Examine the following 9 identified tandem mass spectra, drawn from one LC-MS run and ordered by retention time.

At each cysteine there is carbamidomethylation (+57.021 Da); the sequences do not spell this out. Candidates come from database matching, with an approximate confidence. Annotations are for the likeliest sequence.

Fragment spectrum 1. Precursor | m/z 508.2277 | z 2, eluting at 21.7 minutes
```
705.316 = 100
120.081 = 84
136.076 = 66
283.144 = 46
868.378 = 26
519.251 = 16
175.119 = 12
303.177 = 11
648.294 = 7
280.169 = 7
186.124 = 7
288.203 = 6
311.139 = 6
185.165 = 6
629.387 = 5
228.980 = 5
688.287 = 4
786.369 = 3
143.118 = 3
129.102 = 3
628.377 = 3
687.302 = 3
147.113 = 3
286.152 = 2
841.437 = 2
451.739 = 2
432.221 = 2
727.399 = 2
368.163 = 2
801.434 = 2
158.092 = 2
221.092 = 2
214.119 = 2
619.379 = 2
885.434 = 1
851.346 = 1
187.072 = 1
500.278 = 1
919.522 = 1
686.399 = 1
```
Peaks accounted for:
- 175.119: y1
- 303.177: y2
- 432.221: y3
- 519.251: y4
- 648.294: y5
- 705.316: y6
- 868.378: y7
- 311.139: b2
- 368.163: b3
- 158.092: y1-17
- 286.152: y2-17
- 687.302: y6-18
- 688.287: y6-17
- 851.346: y7-17
- 283.144: a2
- 187.072: internal GE
- 221.092: internal YG
- 120.081: immonium F
- 136.076: immonium Y
Peptide matches:
#1 FYGESEQR - 0.99

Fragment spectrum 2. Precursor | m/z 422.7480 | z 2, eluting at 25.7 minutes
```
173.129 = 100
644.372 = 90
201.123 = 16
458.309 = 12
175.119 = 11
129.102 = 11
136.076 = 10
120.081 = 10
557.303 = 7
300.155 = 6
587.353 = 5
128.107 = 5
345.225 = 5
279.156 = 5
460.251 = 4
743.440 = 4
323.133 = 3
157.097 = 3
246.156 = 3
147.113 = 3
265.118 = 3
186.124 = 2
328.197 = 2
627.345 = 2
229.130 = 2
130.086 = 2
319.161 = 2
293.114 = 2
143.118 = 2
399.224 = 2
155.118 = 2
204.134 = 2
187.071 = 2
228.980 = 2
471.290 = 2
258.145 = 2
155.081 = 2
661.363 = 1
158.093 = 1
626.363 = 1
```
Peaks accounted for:
- 175.119: y1
- 246.156: y2
- 345.225: y3
- 458.309: y4
- 587.353: y5
- 644.372: y6
- 743.440: y7
- 201.123: b2
- 258.145: b3
- 158.093: y1-17
- 229.130: y2-17
- 328.197: y3-17
- 626.363: y6-18
- 627.345: y6-17
- 173.129: a2
- 129.102: internal VG-28
- 157.097: internal VG
- 187.071: internal GE
- 300.155: internal GEI
- 399.224: internal VGEI
Peptide matches:
#1 TVGEIVAR - 0.99

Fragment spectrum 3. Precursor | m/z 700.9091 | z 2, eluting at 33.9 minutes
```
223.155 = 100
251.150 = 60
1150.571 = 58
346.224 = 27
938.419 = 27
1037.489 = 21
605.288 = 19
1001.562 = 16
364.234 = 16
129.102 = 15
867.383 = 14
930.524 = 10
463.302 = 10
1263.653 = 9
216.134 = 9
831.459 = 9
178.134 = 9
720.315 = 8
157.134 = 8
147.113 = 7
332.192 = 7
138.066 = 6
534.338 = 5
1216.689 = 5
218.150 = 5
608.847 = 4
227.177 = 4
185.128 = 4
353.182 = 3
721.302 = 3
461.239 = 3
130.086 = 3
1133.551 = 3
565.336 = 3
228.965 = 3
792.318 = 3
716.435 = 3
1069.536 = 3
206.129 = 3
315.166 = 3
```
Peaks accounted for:
- 716.435: y6
- 831.459: y7
- 930.524: y8
- 1001.562: y9
- 565.336: y10^2+
- 1216.689: y11
- 608.847: y11^2+
- 185.128: b2
- 157.134: a2
Peptide matches:
#1 AISKAVDTVEIVR - 0.90
Further peaks fit a co-eluting peptide: HILVAFDGSENAK/2 at m/z 700.86, with y1 147.113, y2 218.150, b2 251.150, y3 332.192, b3 364.234, y4 461.239, b4 463.302, b5 534.338, y6 605.288, y7 720.315, y8 867.383, y9 938.419, y10 1037.489, b10 1069.536, y11 1150.571, y12 1263.653

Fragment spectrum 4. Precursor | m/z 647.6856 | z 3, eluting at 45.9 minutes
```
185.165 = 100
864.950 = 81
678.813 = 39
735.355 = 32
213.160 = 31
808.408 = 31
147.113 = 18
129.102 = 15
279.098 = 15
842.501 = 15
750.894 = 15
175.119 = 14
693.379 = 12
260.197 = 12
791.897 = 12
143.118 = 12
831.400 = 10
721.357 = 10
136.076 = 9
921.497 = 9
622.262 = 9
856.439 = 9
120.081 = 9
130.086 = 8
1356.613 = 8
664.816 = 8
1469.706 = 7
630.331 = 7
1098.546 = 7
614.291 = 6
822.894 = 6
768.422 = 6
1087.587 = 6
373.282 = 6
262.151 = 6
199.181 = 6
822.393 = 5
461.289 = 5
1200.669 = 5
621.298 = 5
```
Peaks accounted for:
- 147.113: y1
- 260.197: y2
- 373.282: y3
- 768.422: y6
- 1087.587: y8
- 1200.669: y9
- 693.379: y11^2+
- 750.894: y12^2+
- 808.408: y13^2+
- 864.950: y14^2+
- 921.497: y15^2+
- 213.160: b2
- 129.102: y1-18
- 130.086: y1-17
- 856.439: y14-17^2+
- 185.165: a2
- 136.076: immonium Y
Peptide matches:
#1 VILDDNALYRHEELLK - 0.99

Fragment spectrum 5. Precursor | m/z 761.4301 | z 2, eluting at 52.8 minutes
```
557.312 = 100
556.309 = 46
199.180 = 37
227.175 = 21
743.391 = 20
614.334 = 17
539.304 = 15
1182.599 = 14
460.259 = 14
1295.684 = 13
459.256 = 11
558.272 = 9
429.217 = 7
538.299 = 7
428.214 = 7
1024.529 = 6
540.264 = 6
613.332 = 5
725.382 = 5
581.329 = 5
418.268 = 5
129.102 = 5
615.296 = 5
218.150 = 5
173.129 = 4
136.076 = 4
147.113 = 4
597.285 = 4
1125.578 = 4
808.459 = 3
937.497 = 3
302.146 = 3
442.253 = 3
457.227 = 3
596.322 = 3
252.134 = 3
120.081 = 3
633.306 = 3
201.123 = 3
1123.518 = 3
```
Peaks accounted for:
- 147.113: y1
- 218.150: y2
- 418.268: y4
- 581.329: y5
- 808.459: y7
- 937.497: y8
- 1024.529: y9
- 1125.578: y10
- 1182.599: y11
- 1295.684: y12
- 227.175: b2
- 129.102: y1-18
- 201.123: y2-17
- 199.180: a2
- 136.076: immonium Y
Peptide matches:
#1 IILGTSENLYTVAK - 0.99

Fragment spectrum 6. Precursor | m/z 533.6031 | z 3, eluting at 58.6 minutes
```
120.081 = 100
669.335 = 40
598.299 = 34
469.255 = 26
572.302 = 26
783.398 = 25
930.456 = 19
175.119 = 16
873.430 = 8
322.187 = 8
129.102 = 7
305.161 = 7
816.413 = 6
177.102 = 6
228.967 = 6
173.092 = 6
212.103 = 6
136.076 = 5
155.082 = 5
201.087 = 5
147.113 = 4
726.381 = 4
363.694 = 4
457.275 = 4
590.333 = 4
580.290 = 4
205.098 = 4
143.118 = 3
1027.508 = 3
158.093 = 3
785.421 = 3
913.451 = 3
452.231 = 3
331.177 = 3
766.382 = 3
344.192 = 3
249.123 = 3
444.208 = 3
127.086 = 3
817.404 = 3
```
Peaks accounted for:
- 175.119: y1
- 322.187: y2
- 469.255: y3
- 598.299: y4
- 669.335: y5
- 816.413: y6
- 873.430: y7
- 1027.508: y9
- 344.192: b3
- 457.275: b4
- 572.302: b5
- 726.381: b7
- 363.694: b7^2+
- 783.398: b8
- 930.456: b9
- 158.093: y1-17
- 305.161: y2-17
- 452.231: y3-17
- 580.290: y4-18
- 766.382: b8-17
- 913.451: b9-17
- 127.086: internal PG-28
- 155.082: internal PG
- 173.092: internal AE-28
- 177.102: internal GF-28
- 201.087: internal AE
- 205.098: internal GF
- 212.103: internal PGG
- 444.208: internal TNLD
- 120.081: immonium F
Peptide matches:
#1 KTNLDPGGFAEFFR - 0.99

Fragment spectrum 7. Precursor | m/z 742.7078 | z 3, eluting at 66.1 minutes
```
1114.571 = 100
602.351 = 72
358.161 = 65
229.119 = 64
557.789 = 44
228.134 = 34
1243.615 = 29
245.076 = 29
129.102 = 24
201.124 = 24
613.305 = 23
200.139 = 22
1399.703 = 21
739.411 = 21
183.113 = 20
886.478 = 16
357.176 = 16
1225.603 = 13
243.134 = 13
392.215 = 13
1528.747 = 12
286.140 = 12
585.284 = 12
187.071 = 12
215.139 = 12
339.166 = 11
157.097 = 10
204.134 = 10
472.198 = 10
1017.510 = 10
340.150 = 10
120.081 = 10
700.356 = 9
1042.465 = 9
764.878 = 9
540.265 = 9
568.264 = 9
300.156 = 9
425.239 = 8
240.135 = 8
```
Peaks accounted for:
- 204.134: y2
- 392.215: y4
- 602.351: y6
- 739.411: y7
- 886.478: y8
- 1017.510: y9
- 1114.571: y10
- 557.789: y10^2+
- 1243.615: y11
- 1399.703: y13
- 700.356: y13^2+
- 1528.747: y14
- 764.878: y14^2+
- 229.119: b2
- 358.161: b3
- 585.284: b5
- 129.102: y1-18
- 1225.603: y11-18
- 613.305: y11-18^2+
- 340.150: b3-18
- 568.264: b5-17
- 201.124: a2
- 157.097: internal GV
- 187.071: internal EG
- 200.139: internal LN-28
- 215.139: internal EL-28
- 228.134: internal LN
- 243.134: internal EL
- 245.076: internal DE
- 286.140: internal EGV
- 300.156: internal LEG
- 339.166: internal ELN-18
- 357.176: internal ELN
- 120.081: immonium F
Peptide matches:
#1 IDELNLEGVEPMFHPLSTGK - 0.99

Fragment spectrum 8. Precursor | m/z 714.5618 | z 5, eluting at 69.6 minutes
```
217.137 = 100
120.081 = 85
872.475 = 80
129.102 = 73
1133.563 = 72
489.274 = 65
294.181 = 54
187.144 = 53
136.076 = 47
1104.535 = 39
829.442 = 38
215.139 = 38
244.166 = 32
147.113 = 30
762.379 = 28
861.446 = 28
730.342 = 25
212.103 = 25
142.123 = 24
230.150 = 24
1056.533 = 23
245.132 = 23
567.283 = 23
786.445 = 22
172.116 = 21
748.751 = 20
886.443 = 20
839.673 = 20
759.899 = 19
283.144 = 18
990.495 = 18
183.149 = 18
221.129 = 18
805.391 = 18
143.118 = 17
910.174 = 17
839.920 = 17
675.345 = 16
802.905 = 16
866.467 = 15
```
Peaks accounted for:
- 147.113: y1
- 294.181: y2
- 567.283: y5
- 730.342: y6
- 1056.533: y9
- 675.345: y12^2+
- 886.443: y16^2+
- 215.139: b2
- 129.102: y1-18
- 187.144: a2
- 120.081: immonium F
- 136.076: immonium Y
Peptide matches:
#1 LTFYNAGHIIGSAMAHLHIGDGVHNLVYTGDFK - 0.90

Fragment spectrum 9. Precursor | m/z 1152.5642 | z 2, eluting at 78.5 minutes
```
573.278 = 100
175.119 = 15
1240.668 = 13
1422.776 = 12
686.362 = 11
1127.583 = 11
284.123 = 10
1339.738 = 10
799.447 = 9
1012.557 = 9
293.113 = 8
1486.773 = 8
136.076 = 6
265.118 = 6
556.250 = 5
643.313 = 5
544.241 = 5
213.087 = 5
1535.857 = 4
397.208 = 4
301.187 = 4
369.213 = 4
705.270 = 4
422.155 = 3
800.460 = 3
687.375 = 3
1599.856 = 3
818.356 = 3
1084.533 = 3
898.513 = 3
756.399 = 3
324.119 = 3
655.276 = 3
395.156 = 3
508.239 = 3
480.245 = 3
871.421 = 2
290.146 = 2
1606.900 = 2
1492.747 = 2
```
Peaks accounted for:
- 175.119: y1
- 290.146: y2
- 573.278: y4
- 686.362: y5
- 799.447: y6
- 898.513: y7
- 1012.557: y8
- 1127.583: y9
- 1240.668: y10
- 1339.738: y11
- 1486.773: y12
- 1599.856: y13
- 293.113: b2
- 422.155: b3
- 705.270: b6
- 818.356: b7
- 556.250: y4-17
- 1422.776: y12-64
- 1535.857: y13-64
- 1606.900: y14-64
- 265.118: a2
- 213.087: internal PD
- 284.123: internal PDA
- 397.208: internal PDAI
- 544.241: internal PDAIM(ox)
- 643.313: internal PDAIM(ox)V
- 136.076: immonium Y
Peptide matches:
#1 YEEPDAIM(ox)VLDNVLIPWDR - 0.99

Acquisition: The sample: organism: Metallosphaera javensis; material: whole cells; treatment: none (host monoculture). The protease here was trypsin. Run on Orbitrap Exploris 480, fragmented with HCD.